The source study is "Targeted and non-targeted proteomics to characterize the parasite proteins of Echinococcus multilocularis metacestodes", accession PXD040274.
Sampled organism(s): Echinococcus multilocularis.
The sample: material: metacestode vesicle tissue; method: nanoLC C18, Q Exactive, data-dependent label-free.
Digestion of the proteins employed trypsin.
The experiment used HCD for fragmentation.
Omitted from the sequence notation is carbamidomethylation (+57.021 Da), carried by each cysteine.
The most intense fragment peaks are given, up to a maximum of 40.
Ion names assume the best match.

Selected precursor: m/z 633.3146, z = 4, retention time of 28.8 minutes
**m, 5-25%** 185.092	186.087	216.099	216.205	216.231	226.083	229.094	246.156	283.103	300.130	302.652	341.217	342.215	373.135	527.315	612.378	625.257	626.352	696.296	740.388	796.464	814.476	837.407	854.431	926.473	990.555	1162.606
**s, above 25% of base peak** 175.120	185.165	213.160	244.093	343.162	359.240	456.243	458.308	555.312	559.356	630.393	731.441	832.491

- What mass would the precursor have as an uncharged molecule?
  That works out to 2529.229 Da: (m/z − 1.00728) × 4.

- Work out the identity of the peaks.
  y1: 175.120
a2: 185.165
internal AN: 186.087
b2: 213.160
internal QD-CO: 216.099
internal NN: 229.094
internal QD: 244.093
y2: 246.156
internal ANN: 300.130
b3: 341.217
y3-NH3: 342.215
internal VQD: 343.162
y3: 359.240
internal NEE: 373.135
b4: 456.243
y4: 458.308
a5: 527.315
b5: 555.312
y5: 559.356
y6-H2O: 612.378
b6: 626.352
y6: 630.393
y7: 731.441
b7: 740.388
y8-H2O: 814.476
y8: 832.491
b8-NH3: 837.407
b8: 854.431
y10: 990.555
y12: 1162.606

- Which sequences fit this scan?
  LVQDVANNANEEAGDGTTTATVLAR
Estimated confidence: high, 99%
Alternative assignments: none

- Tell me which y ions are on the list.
  y1, y2, y3, y4, y5, y6, y7, y8, y10 and y12.

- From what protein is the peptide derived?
  Heat shock protein 60 (EmuJ_001190900, A0A068XUP7), residues 93 to 117.